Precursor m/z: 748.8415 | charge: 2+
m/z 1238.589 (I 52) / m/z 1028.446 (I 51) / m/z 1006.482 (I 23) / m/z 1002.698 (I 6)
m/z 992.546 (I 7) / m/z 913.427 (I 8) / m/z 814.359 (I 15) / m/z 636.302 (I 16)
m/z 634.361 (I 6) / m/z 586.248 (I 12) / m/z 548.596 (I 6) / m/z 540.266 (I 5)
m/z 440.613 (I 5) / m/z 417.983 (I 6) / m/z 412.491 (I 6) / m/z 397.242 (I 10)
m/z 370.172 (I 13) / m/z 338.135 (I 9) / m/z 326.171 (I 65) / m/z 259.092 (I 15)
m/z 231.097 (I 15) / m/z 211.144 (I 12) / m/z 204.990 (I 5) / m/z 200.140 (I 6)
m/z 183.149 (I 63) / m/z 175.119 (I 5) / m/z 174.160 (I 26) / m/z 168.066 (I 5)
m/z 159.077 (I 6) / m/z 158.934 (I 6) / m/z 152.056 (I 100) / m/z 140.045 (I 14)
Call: EEPIDVDISEHVD, probability 0.99
Mods: none
Calculated monoisotopic mass: 1495.6678 Da
Precursor error: +0.4 ppm
Share of listed intensity explained: 44%
Bonds covered: 6 of 12
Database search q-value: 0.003
Protein: RRM domain-containing protein (rbm-25, H2L2D0)
Taxon: Caenorhabditis elegans
Observed mass: 1495.668 Da
Marked peaks: a_2 at 231.097; b_2 at 259.092; int. PID at 326.171; b_3-18 at 338.135; y_3 at 370.172; int. PIDVD at 540.266; y_5 at 586.248; y_7 at 814.359; y_8 at 913.427; y_9 at 1028.446; y_11 at 1238.589

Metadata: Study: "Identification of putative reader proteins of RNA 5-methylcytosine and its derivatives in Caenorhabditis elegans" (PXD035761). Derived from Caenorhabditis elegans. Conditions of this sample: material: whole worm lysate, RNA bait pulldown; time: gravid adult; medium: NGM plates with E. coli HB101. The proteins were cleaved with trypsin. Spectra were acquired on Q Exactive. Processing: isotope clusters collapsed and converted to charge 1; other peaks left as measured.